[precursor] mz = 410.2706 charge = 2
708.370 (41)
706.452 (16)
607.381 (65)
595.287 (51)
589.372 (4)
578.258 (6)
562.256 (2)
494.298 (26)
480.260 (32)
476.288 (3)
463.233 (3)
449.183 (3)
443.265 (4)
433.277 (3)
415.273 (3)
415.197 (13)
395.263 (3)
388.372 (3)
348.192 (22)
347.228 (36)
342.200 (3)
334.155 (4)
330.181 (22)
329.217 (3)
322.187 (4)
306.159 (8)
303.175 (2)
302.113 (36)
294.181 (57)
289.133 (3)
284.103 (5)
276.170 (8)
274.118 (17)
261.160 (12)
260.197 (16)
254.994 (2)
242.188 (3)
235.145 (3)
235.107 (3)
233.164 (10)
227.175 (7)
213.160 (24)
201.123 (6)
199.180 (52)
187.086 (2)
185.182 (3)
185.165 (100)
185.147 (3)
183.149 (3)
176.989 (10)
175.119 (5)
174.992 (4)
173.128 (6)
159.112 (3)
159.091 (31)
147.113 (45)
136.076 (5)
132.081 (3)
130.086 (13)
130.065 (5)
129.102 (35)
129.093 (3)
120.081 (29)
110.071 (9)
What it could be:
1. LVLFSLK (confidence 99%)
Intensity explained: 48%
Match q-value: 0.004
Order not shown by the fragments: none
Ions assigned:
y1+ +K	147.113
y2+ +L	260.197
y3+ +S	347.228
y4+ +F	494.298
y5+ +L	607.381
y6+ +V	706.452
b2+ +LV	213.160
y1-H2O+	129.102
y1-NH3+	130.086
y2-H2O+	242.188
y3-H2O+	329.217
y4-H2O+	476.288
y5-H2O+	589.372
a2+	185.165
LFS-H2O internal	330.181
LFS internal	348.192
Imm-F	120.081

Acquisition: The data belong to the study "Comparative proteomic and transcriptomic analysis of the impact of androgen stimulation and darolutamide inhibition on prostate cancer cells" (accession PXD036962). The biological source of the sample is Homo sapiens. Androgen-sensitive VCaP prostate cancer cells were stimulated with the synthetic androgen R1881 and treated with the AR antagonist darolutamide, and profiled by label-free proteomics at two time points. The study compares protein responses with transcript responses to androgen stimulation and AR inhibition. Experimental condition: strain: VCaP; material: prostate cancer cell line. Digestion protease: trypsin. Recorded with HCD fragmentation (instrument: Q Exactive Plus).